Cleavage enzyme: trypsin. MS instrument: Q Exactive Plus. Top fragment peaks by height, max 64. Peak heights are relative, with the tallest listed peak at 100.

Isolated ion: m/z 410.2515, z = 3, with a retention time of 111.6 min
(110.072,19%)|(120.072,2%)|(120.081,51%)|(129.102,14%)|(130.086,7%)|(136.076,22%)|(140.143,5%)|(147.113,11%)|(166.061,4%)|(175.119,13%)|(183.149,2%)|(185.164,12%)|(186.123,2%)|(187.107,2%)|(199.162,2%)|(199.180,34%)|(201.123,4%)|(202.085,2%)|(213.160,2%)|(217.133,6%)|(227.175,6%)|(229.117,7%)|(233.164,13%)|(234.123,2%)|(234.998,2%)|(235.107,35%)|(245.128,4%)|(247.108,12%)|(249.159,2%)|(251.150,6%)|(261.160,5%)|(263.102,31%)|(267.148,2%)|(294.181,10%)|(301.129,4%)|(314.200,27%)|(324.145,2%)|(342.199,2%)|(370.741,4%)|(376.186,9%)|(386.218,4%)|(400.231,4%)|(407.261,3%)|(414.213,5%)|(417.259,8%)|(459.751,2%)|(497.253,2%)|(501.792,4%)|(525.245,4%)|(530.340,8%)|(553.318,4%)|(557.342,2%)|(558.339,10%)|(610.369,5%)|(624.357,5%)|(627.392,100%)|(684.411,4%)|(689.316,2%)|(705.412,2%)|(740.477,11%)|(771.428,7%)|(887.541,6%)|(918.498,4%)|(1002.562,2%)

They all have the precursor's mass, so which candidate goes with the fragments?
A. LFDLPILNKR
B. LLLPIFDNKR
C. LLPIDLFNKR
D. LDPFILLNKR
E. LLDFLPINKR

It is E, LLDFLPINKR.

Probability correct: 0.99
Annotation: 120.08 -> imm F, 175.12 -> y1, 199.18 -> a2, 201.12 -> internal-LD-28, 227.18 -> b2, 229.12 -> internal-LD, 233.16 -> internal-FL-28, 235.11 -> internal-DF-28, 261.16 -> internal-FL, 263.10 -> internal-DF, 314.20 -> y5(2+), 342.20 -> b3, 370.74 -> y6(2+), 376.19 -> internal-LDF, 400.23 -> y3-17, 417.26 -> y3, 501.79 -> y8(2+), 530.34 -> y4, 610.37 -> y5-17, 627.39 -> y5, 740.48 -> y6, 887.54 -> y7, 1002.56 -> y8